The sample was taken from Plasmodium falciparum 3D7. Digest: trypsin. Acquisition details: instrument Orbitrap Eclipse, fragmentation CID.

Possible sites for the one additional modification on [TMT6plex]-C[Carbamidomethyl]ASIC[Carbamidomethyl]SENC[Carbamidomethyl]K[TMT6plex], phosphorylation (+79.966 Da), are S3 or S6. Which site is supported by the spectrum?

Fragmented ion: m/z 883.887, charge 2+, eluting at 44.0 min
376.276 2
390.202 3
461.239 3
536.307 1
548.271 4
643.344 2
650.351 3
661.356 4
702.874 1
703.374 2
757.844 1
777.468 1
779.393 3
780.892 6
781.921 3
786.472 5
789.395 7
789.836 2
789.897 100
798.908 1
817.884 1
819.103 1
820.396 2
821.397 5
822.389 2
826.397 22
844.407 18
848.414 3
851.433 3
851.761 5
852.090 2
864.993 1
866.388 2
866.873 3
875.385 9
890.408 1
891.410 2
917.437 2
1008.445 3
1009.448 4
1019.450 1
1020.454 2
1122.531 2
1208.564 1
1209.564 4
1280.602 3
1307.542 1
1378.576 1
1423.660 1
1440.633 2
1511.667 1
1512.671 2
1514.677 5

The observation of b3 at 548.271 and b4 at 661.356 is consistent with S6 and inconsistent with S3. The site is S6, that is, [TMT6plex]-C[Carbamidomethyl]ASIC[Carbamidomethyl]S[Phospho]ENC[Carbamidomethyl]K[TMT6plex].

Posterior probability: 0.99
Labelled peaks: 661.356 [b4], 548.271 [b3], 390.202 [b1], 650.351 [y3], 779.393 [y4], 1008.445 [y6-H3PO4], 848.414 [y5-H3PO4], 461.239 [b2], 376.276 [y1], 643.344 [b4-H2O], 890.408 [b6-H3PO4], 1019.450 [b7-H3PO4], 1208.564 [y8-H3PO4], 536.307 [y2]